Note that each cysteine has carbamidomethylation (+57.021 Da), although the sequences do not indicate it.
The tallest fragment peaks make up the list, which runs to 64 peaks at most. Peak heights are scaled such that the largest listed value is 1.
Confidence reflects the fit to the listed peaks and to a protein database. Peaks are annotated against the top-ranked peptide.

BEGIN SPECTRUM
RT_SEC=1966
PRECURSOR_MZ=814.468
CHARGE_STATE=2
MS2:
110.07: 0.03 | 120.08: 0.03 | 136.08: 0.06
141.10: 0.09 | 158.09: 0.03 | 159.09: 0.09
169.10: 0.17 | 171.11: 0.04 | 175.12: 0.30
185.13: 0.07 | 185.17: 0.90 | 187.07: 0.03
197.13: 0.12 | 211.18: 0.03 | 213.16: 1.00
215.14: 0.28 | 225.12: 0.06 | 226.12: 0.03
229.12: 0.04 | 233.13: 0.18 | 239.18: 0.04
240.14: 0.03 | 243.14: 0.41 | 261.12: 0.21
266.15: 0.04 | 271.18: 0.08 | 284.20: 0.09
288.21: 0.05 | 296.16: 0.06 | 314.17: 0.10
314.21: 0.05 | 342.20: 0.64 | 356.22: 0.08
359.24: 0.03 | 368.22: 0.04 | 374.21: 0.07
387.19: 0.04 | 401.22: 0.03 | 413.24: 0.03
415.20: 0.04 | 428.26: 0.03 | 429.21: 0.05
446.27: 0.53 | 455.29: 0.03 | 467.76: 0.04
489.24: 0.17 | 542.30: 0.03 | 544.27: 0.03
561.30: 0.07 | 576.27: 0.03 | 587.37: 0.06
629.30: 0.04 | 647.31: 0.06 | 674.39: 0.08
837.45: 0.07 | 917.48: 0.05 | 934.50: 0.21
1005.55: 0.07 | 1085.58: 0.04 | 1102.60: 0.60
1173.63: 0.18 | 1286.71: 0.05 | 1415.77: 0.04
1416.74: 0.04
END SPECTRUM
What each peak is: 175.12 (y1); 288.21 (y2); 359.24 (y3); 446.27 (y4); 561.30 (y5); 674.39 (y6); 837.45 (y7); 934.50 (y8); 467.76 (y8^2); 1005.55 (y9); 1102.60 (y10); 1173.63 (y11); 1286.71 (y12); 1415.77 (y13); 213.16 (b2); 342.20 (b3); 455.29 (b4); 158.09 (y1-NH3); 271.18 (y2-NH3); 428.26 (y4-H2O); 544.27 (y5-NH3); 917.48 (y8-NH3); 185.17 (a2); 314.21 (a3); 141.10 (internal-AP-CO); 169.10 (internal-AP); 185.13 (internal-IA); 215.14 (internal-IE-CO); 225.12 (internal-IE-H2O); 229.12 (internal-LD); 233.13 (internal-PY-CO); 240.14 (internal-APA); 243.14 (internal-IE); 261.12 (internal-PY); 266.15 (internal-PAP); 296.16 (internal-EIA-H2O); 314.17 (internal-EIA); 356.22 (internal-IEI); 374.21 (internal-PYL); 387.19 (internal-LDSA); 489.24 (internal-PYLD); 542.30 (internal-PAPYL); 576.27 (internal-PYLDS); 647.31 (internal-PYLDSA); 136.08 (imm(Y))
ID: VIEIAPAPYLDSAIR - high
PTMs: none; Calculated mass: 1626.8981 Da; Explained intensity: 89%; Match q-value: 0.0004; Order not shown by the fragments: V1-I2

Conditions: The study covers Rattus norvegicus and Clonorchis sinensis. Sample conditions: time: adult stage. The digestion used trypsin. Recorded on LTQ Orbitrap Elite.